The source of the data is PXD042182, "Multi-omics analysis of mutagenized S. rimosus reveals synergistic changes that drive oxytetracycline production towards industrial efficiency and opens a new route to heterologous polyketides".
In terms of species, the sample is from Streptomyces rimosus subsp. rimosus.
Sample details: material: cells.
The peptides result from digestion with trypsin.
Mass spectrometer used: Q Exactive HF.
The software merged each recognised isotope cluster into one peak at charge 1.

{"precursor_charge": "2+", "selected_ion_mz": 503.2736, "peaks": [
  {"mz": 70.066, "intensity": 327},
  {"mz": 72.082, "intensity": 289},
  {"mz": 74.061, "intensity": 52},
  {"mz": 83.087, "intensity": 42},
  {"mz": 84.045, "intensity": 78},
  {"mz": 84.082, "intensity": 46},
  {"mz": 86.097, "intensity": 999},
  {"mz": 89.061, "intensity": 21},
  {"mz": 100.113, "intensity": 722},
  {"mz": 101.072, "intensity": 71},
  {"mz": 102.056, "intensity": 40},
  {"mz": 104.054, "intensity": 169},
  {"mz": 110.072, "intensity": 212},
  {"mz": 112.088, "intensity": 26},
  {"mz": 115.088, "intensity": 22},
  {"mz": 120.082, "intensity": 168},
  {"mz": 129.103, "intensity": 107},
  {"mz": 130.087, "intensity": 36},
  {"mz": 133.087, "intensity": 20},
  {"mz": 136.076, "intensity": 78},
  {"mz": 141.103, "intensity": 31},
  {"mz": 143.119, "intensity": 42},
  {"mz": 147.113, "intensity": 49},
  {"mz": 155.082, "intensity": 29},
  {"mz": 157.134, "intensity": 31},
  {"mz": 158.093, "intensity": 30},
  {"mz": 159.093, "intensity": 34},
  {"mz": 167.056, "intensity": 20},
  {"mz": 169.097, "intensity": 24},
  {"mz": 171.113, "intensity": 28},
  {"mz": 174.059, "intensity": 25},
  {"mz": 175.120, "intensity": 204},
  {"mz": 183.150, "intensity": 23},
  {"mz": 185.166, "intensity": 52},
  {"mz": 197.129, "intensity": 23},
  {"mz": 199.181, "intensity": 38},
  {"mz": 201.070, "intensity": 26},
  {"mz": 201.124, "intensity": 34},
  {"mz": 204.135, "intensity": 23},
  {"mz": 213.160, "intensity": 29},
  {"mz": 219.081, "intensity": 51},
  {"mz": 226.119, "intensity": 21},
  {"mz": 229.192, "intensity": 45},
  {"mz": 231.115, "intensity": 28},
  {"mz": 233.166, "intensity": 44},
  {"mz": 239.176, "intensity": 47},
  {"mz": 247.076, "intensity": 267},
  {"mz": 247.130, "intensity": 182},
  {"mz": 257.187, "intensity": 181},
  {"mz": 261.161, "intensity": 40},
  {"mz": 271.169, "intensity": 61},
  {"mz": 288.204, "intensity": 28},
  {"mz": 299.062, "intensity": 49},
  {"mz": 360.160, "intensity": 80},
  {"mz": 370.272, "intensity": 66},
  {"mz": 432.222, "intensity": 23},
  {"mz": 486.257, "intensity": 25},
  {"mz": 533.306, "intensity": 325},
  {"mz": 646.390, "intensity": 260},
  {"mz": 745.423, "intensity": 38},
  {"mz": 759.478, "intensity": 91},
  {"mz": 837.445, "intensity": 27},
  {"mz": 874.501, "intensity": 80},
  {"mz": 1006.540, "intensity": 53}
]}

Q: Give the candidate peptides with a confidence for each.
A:
1. MDILGTSLR, 99%

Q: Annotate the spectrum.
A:
mz,ion
74.061,imm T
86.097,imm L/I
104.054,imm M
112.088,imm R-NH3
143.119,int LG-CO
158.093,y1-NH3
171.113,int LG
175.120,y1
201.124,int SL
219.081,a2
247.076,b2
288.204,y2
360.160,b3
533.306,y5
646.390,y6
759.478,y7
874.501,y8

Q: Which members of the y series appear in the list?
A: y1, y2, y5, y6, y7 and y8.

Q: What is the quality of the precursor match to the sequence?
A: Calculated m/z: 503.2735; error: +0.2 ppm.

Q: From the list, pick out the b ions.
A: b2 and b3.

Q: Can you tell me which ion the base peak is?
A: m/z 86.097, ion imm L/I, the immonium ion of leucine or isoleucine.